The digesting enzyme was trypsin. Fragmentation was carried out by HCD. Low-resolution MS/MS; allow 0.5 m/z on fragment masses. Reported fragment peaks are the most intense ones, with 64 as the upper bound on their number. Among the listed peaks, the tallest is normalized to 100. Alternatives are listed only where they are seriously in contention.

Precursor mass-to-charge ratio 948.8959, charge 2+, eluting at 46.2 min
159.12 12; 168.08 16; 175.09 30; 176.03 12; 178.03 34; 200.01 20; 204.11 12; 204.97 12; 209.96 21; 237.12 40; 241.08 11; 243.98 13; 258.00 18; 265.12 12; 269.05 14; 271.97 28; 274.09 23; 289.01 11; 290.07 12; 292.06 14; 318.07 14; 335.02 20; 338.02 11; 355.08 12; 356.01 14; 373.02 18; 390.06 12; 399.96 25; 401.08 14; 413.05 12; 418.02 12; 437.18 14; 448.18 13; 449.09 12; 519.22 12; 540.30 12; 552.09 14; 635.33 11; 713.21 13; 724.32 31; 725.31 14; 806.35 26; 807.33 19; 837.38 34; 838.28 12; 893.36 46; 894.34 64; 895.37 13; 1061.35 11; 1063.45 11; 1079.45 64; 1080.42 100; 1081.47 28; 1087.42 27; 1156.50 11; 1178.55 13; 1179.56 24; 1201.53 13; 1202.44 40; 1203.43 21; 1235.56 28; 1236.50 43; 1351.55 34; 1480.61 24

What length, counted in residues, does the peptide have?
16 residues in total.

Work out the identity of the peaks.
y1 +R = 175.09, y2 +C[Carbamidomethyl] = 335.02, y3 +I = 448.18, y4 +A = 519.22, y7 +GTE = 806.35, y8 +S = 893.36, y9 +W = 1079.45, y9++ = 540.30, y10 +V = 1178.55, y11 +G = 1235.56, b2 +EC[Carbamidomethyl] = 290.07, b3 +Q = 418.02, y2-NH3 = 318.07, b2-H2O = 271.97, a3 = 390.06, W immonium = 159.12

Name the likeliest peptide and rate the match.
EC[Carbamidomethyl]QEDGVWSGTEAIC[Carbamidomethyl]R, secure, 99%

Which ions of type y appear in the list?
y1, y2, y3, y4, y7, y8, y9, y10 and y11.

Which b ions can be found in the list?
b2 and b3.

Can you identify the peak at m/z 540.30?
The identity of the m/z 540.30 peak is y9++: the last 9 residues (WSGTEAICR), charge 2+.

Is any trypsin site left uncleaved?
No site was missed.